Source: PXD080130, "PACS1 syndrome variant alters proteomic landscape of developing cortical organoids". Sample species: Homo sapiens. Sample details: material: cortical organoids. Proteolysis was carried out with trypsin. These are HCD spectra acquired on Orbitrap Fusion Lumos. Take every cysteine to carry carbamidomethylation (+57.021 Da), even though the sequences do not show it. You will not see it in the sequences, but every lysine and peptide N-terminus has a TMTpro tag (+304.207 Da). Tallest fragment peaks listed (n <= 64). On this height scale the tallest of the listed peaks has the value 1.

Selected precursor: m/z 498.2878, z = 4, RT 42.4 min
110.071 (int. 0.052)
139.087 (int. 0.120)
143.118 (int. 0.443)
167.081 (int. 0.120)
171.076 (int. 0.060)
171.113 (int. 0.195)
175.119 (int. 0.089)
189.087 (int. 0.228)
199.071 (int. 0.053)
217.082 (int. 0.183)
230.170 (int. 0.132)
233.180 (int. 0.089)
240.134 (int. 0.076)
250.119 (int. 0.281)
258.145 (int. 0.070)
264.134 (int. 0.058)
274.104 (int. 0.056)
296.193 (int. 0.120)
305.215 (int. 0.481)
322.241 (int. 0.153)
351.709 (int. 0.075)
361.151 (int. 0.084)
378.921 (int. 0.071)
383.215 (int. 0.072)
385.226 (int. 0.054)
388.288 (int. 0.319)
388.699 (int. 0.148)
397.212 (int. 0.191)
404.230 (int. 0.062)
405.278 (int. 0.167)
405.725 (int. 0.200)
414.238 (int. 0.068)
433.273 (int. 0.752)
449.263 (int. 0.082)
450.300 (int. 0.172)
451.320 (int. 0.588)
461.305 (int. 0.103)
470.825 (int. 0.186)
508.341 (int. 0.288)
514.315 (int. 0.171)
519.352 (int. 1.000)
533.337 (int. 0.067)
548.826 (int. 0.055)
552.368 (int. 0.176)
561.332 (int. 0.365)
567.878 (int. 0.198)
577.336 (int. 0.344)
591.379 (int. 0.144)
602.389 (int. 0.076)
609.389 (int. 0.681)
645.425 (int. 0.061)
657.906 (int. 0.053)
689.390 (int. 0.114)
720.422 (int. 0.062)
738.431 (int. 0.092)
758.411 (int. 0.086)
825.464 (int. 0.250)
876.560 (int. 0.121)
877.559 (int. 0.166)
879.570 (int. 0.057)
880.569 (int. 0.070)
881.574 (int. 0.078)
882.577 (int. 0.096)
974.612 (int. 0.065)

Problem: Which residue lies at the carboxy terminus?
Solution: K, that is, lysine.

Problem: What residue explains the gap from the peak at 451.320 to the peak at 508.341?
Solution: It works out to 57.021, which fits glycine (G) (residue mass 57.021).

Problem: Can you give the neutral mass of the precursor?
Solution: 1989.122 Da, calculated as (m/z − 1.00728) × 4.

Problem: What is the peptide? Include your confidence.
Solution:
1. QQQS[Phospho]PPKGK, almost certain

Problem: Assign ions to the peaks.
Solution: 305.215 is intact tag; 378.921 is y5+++; 405.278 is a1; 433.273 is b1; 451.320 is y1; 470.825 is y3++; 508.341 is y2; 519.352 is y4++; 533.337 is a2; 561.332 is b2; 567.878 is y5++; 602.389 is y6-H3PO4++; 689.390 is b3; 758.411 is b4-H3PO4

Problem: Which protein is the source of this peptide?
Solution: Probable helicase with zinc finger domain (HELZ, P42694), residues 1123 to 1131.

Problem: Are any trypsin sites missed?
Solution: 1 found, after K7.